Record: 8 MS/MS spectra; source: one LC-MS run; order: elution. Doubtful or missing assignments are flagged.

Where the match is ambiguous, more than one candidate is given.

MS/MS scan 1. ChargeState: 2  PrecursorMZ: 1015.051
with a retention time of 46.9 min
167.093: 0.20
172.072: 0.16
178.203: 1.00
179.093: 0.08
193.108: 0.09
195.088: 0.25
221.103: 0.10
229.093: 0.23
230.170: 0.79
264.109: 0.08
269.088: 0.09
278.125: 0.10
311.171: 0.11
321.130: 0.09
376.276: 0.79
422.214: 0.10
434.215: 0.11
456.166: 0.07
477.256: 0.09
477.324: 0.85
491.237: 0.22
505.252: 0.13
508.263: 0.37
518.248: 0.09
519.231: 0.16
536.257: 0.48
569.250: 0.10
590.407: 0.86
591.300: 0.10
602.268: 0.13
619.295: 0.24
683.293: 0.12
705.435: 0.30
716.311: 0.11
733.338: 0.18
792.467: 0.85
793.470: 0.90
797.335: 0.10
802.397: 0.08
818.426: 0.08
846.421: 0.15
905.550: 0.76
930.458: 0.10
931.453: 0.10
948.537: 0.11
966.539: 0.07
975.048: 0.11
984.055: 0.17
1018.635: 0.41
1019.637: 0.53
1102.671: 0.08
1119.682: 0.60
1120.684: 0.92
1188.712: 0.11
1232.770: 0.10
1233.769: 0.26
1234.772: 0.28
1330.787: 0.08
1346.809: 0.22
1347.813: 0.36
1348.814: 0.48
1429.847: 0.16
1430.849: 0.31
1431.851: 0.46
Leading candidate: NGGLGHM[Oxidation]NITLLSDITK[TMT6plex]
Posterior probability: 99%
Precursor neutral mass: 2028.087 Da | Order taken from the database: N1-G2, L4-H6
Fragment ions:
376.276 → y1
477.324 → y2
590.407 → y3
705.435 → y4
792.467 → y5
905.550 → y6
1018.635 → y7
1119.682 → y8
1232.770 → y9
1346.809 → y10
172.072 → b2
229.093 → b3
536.257 → b6
683.293 → b7
797.335 → b8
1429.847 → y11-CH4SO
518.248 → b6-H2O
519.231 → b6-NH3
619.295 → b7-CH4SO
733.338 → b8-CH4SO
846.421 → b9-CH4SO
508.263 → a6
167.093 → int(GH-CO)
195.088 → int(GH)
456.166 → int(GHM[Oxidation]N)
230.170 → cleaved tag

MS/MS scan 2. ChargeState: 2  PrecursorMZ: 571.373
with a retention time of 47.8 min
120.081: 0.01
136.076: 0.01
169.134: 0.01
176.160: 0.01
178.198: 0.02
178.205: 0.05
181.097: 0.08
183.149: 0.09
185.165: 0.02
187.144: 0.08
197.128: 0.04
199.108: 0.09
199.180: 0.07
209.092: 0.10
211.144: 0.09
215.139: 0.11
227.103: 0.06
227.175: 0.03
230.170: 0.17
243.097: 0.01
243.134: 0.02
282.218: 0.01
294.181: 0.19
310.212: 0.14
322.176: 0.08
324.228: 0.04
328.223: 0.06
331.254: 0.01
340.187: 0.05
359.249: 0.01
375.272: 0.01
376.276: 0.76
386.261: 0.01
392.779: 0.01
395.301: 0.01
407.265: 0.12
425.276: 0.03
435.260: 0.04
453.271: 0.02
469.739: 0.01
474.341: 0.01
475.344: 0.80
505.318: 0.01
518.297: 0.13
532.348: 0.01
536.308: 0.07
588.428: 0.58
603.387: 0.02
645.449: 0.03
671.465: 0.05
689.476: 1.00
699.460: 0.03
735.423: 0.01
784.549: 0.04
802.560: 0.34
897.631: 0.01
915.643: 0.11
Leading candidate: EPLLTLVK[TMT6plex]
Posterior probability: 99%
Source protein: 26S proteasome non-ATPase regulatory subunit 2 (Psmd2, Q8VDM4) | Protein positions: 182-189 | Precursor neutral mass: 1140.731 Da | Order taken from the database: E1-P2
Fragment ions:
376.276 → y1
475.344 → y2
588.428 → y3
689.476 → y4
802.560 → y5
915.643 → y6
227.103 → b2
340.187 → b3
453.271 → b4
359.249 → y1-NH3
671.465 → y4-H2O
784.549 → y5-H2O
392.779 → y5-H2O++
897.631 → y6-H2O
209.092 → b2-H2O
322.176 → b3-H2O
435.260 → b4-H2O
536.308 → b5-H2O
199.108 → a2
425.276 → a4
183.149 → int(PL-CO)
187.144 → int(LT-CO)
197.128 → int(LT-H2O)
199.180 → int(LL-CO)
211.144 → int(PL)
215.139 → int(LT)
227.175 → int(LL)
310.212 → int(LLT-H2O)
324.228 → int(PLL)
328.223 → int(LLT)
230.170 → cleaved tag

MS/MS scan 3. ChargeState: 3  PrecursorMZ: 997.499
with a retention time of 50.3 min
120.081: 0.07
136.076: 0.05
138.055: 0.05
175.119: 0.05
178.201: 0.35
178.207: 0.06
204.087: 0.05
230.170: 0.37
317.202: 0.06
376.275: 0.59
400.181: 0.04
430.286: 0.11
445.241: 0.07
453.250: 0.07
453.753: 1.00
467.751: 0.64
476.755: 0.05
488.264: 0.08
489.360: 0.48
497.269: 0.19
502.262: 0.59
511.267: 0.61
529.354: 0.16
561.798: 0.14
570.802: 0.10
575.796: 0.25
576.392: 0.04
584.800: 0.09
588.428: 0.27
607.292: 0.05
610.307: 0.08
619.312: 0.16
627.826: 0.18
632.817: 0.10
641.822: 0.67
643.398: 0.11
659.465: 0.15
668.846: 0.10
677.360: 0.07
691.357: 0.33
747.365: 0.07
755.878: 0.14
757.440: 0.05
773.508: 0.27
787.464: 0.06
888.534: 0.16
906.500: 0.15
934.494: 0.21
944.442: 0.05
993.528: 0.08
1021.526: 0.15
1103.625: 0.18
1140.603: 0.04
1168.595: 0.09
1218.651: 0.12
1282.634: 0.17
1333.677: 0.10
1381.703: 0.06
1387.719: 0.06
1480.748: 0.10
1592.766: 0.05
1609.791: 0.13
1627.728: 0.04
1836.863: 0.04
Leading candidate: [TMT6plex]-SIVNN[Ammonia-loss]GHSFNVEFDDSQDNAVLK[TMT6plex]
Posterior probability: 30%
Could also be: something unlisted (prob. 70%)
Precursor neutral mass: 2989.475 Da
Fragment ions:
376.275 → y1
489.360 → y2
588.428 → y3
659.465 → y4
773.508 → y5
888.534 → y6
1103.625 → y8
1218.651 → y9
1333.677 → y10
1480.748 → y11
1609.791 → y12
317.202 → b1
430.286 → b2
529.354 → b3
643.398 → b4
934.494 → b7
467.751 → b7++
1021.526 → b8
511.267 → b8++
1168.595 → b9
584.800 → b9++
1282.634 → b10
641.822 → b10++
1381.703 → b11
691.357 → b11++
755.878 → b12++
944.442 → b15++
1592.766 → y12-NH3
502.262 → b8-H2O++
575.796 → b9-H2O++
632.817 → b10-H2O++
747.365 → b12-NH3++
906.500 → a7
993.528 → a8
1140.603 → a9
400.181 → int(DNAV)
120.081 → imm. F
230.170 → cleaved tag

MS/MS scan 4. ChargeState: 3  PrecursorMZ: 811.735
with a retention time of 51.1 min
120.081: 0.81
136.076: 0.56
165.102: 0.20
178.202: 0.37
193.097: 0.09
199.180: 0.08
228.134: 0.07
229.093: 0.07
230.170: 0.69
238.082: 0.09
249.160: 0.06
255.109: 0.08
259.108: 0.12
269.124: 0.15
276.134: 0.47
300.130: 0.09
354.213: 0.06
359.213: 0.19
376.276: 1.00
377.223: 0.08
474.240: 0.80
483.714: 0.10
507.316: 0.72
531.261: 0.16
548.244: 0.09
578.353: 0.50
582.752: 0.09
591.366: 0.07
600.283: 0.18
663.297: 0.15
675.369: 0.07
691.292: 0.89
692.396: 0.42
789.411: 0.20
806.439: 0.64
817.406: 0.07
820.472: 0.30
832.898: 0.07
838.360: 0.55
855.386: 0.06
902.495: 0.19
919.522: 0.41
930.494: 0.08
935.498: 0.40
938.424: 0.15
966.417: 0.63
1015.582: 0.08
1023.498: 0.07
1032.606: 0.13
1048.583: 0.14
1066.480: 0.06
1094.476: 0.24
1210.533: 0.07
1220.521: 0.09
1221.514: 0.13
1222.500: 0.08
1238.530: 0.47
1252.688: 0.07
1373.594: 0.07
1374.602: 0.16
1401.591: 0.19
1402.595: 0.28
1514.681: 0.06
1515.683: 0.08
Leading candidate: [TMT6plex]-EN[Deamidated]GC[Carbamidomethyl]FQQSGYLLNNAMK[TMT6plex]
Posterior probability: 99%
Source protein: Pregnancy zone protein (Pzp, Q61838) | Protein positions: 1089-1105 | Precursor neutral mass: 2432.183 Da | Order taken from the database: none
Fragment ions:
376.276 → y1
507.316 → y2
578.353 → y3
692.396 → y4
806.439 → y5
919.522 → y6
1032.606 → y7
1252.688 → y9
359.213 → b1
474.240 → b2
531.261 → b3
691.292 → b4
838.360 → b5
966.417 → b6
1094.476 → b7
1238.530 → b9
1401.591 → b10
1514.681 → b11
675.369 → y4-NH3
789.411 → y5-NH3
902.495 → y6-NH3
1015.582 → y7-NH3
1220.521 → b9-H2O
1221.514 → b9-NH3
663.297 → a4
938.424 → a6
1066.480 → a7
1210.533 → a9
1373.594 → a10
228.134 → int(LN)
229.093 → int(NN)
276.134 → int(FQ)
300.130 → int(NNA)
120.081 → imm. F
136.076 → imm. Y
230.170 → cleaved tag
1402.595 → b10 iso1
1515.683 → b11 iso1

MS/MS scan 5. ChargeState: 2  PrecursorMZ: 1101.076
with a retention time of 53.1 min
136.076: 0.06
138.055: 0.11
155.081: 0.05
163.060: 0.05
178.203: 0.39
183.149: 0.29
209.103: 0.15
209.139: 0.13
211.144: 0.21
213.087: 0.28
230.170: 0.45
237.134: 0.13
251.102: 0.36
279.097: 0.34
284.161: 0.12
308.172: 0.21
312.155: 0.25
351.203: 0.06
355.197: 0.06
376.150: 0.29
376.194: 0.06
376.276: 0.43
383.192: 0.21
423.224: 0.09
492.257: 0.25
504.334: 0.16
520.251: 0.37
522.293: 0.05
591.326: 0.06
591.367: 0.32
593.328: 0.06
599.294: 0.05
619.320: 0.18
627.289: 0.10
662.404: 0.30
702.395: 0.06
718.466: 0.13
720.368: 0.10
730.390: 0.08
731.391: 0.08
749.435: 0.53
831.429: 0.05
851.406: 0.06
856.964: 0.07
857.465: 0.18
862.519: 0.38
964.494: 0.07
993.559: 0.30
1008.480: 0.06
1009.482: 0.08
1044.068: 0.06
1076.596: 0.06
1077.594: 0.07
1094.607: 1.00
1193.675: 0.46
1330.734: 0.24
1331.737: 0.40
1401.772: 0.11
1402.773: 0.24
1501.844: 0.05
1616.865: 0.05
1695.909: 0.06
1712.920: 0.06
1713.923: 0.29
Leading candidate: DYPLPDVAHVTMLSASQK[TMT6plex]
Posterior probability: 99%
Source protein: Cytochrome c oxidase subunit 4 isoform 1, mitochondrial (Cox4i1, P19783) | Protein positions: 43-60 | Precursor neutral mass: 2200.137 Da | Order taken from the database: D1-Y2, P5-V7
Fragment ions:
376.276 → y1
504.334 → y2
591.367 → y3
662.404 → y4
749.435 → y5
862.519 → y6
993.559 → y7
1094.607 → y8
1193.675 → y9
1330.734 → y10
1401.772 → y11
1712.920 → y14
856.964 → y14++
279.097 → b2
376.150 → b3
1008.480 → b9
1076.596 → y8-H2O
251.102 → a2
183.149 → int(PL-CO)
209.103 → int(AH)
209.139 → int(HV-CO)
211.144 → int(PL)
213.087 → int(PD)
237.134 → int(HV)
308.172 → int(VAH)
312.155 → int(PDV)
383.192 → int(PDVA)
423.224 → int(PLPD)
520.251 → int(PDVAH)
522.293 → int(PLPDV)
593.328 → int(PLPDVA)
619.320 → int(PDVAHV)
136.076 → imm. Y
230.170 → cleaved tag
1009.482 → b9 iso1
1077.594 → y8-H2O iso1

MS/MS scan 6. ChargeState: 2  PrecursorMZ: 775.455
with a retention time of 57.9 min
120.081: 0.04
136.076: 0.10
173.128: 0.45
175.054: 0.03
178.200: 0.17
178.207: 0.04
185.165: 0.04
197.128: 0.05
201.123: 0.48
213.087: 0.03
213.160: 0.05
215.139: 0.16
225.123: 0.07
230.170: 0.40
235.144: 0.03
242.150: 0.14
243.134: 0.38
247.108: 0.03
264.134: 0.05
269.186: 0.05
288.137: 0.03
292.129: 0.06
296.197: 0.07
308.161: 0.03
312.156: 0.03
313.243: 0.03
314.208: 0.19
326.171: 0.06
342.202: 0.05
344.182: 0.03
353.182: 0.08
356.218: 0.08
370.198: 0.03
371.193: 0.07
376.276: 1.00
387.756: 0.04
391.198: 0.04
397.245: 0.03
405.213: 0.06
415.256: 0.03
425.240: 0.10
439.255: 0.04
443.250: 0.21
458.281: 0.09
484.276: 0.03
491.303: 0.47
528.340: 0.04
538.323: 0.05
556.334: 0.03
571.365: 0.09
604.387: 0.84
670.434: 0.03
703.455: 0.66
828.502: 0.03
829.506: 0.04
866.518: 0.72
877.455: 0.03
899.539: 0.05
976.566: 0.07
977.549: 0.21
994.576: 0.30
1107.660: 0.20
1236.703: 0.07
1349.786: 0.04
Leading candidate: TVLELQYVLDK[TMT6plex]
Posterior probability: 99%
Source protein: Caprin-1 (Caprin1, Q60865) | Protein positions: 146-156 | Precursor neutral mass: 1548.895 Da | Order taken from the database: T1-V2
Fragment ions:
376.276 → y1
491.303 → y2
604.387 → y3
703.455 → y4
866.518 → y5
994.576 → y6
1107.660 → y7
1236.703 → y8
1349.786 → y9
201.123 → b2
314.208 → b3
443.250 → b4
556.334 → b5
976.566 → y6-H2O
977.549 → y6-NH3
296.197 → b3-H2O
425.240 → b4-H2O
538.323 → b5-H2O
173.128 → a2
415.256 → a4
528.340 → a5
185.165 → int(VL-CO)
213.160 → int(VL)
215.139 → int(LE-CO)
225.123 → int(LE-H2O)
242.150 → int(LQ)
243.134 → int(LE)
264.134 → int(QY-CO)
292.129 → int(QY)
342.202 → int(VLE)
353.182 → int(ELQ-H2O)
356.218 → int(LEL)
371.193 → int(ELQ)
391.198 → int(QYV)
405.213 → int(LQY)
484.276 → int(LELQ)
136.076 → imm. Y
230.170 → cleaved tag

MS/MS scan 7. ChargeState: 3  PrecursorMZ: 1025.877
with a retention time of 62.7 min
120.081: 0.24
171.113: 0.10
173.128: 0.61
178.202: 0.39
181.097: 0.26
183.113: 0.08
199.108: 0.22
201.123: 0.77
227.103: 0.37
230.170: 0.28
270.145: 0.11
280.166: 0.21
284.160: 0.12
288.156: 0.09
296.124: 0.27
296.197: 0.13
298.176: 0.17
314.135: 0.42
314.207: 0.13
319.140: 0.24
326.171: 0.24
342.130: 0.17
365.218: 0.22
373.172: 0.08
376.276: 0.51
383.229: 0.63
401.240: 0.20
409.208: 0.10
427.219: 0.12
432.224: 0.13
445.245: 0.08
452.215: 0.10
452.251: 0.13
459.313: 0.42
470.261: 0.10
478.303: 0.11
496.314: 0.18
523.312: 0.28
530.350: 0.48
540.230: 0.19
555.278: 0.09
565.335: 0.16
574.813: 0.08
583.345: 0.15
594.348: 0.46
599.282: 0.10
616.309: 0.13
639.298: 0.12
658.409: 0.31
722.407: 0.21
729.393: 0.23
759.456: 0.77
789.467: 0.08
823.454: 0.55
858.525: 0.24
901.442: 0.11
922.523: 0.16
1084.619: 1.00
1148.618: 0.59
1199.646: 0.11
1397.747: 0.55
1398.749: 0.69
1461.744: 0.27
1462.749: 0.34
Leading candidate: TVISLSIGDPTVFGNLPTDPEVTQAM[Oxidation]K[TMT6plex]
Posterior probability: 90%
Source protein: Tyrosine aminotransferase (Tat, Q8QZR1) | Protein positions: 72-98 | Precursor neutral mass: 3074.609 Da | Order taken from the database: T1-V2, L5-L16, P17-D19, P20-E21
Fragment ions:
376.276 → y1
523.312 → y2
594.348 → y3
722.407 → y4
823.454 → y5
922.523 → y6
1148.618 → y8
574.813 → y8++
1461.744 → y11
201.123 → b2
314.207 → b3
401.240 → b4
459.313 → y2-CH4SO
530.350 → y3-CH4SO
658.409 → y4-CH4SO
759.456 → y5-CH4SO
858.525 → y6-CH4SO
1084.619 → y8-CH4SO
1199.646 → y9-CH4SO
1397.747 → y11-CH4SO
183.113 → b2-H2O
296.197 → b3-H2O
383.229 → b4-H2O
496.314 → b5-H2O
583.345 → b6-H2O
173.128 → a2
270.145 → int(SLS-H2O)
280.166 → int(PTV-H2O)
288.156 → int(SLS)
296.124 → int(DPT-H2O)
298.176 → int(PTV)
314.135 → int(DPT)
319.140 → int(FGN)
326.171 → int(PEV)
342.130 → int(DPE)
373.172 → int(SIGD)
427.219 → int(LPTD)
432.224 → int(FGNL)
445.245 → int(PTVF)
540.230 → int(PTDPE)
555.278 → int(PEVTQ)
616.309 → int(PTVFGN)
639.298 → int(PTDPEV)
120.081 → imm. F
230.170 → cleaved tag
1398.749 → y11-CH4SO iso1
1462.749 → y11 iso1

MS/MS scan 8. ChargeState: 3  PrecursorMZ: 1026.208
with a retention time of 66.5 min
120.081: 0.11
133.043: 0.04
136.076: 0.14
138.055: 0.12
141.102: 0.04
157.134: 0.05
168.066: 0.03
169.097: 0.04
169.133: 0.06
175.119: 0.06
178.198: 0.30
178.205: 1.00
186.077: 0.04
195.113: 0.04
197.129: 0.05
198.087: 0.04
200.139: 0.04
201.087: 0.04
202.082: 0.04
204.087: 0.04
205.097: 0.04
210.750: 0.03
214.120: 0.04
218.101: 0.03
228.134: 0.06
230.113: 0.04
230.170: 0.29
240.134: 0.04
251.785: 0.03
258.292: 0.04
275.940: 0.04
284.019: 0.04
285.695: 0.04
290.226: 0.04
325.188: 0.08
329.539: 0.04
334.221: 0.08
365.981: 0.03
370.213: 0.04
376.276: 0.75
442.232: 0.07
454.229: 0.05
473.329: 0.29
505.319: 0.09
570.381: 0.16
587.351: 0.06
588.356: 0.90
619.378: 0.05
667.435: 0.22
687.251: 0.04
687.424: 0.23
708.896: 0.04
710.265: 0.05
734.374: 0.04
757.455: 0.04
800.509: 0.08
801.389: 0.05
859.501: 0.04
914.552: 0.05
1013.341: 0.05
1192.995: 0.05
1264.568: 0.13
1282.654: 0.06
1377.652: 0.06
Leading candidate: LAEAGIQSESYDIVISNC[Carbamidomethyl]VINLVPDK[TMT6plex]
Posterior probability: 90%
Source protein: Arsenite methyltransferase (As3mt, Q91WU5) | Protein positions: 140-165 | Precursor neutral mass: 3075.602 Da | Order taken from the database: L1-G5, I6-D12, V14-I20, P24-D25
Fragment ions:
376.276 → y1
588.356 → y3
687.424 → y4
800.509 → y5
914.552 → y6
442.232 → b5
1264.568 → b12
1377.652 → b13
505.319 → y7-H2O++
157.134 → a2
133.043 → imm. C(cam)
136.076 → imm. Y
230.170 → cleaved tag

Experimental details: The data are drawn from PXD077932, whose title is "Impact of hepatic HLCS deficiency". The sample was prepared from Mus musculus. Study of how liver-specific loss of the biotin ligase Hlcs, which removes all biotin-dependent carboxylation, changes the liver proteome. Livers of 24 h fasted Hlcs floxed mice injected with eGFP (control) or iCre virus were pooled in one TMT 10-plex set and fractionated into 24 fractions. Liver lysed in 8 M urea/TEAB, digested with LysC and trypsin, TMT 10-plex labelled, basic pH reverse-phase fractionation into 24 fractions, each run 2 h on Easy nLC 1200 with Orbitrap Fusion Lumos, HCD MS2. Proteins were cut into peptides with trypsin. Acquisition: HCD on Orbitrap Fusion Lumos.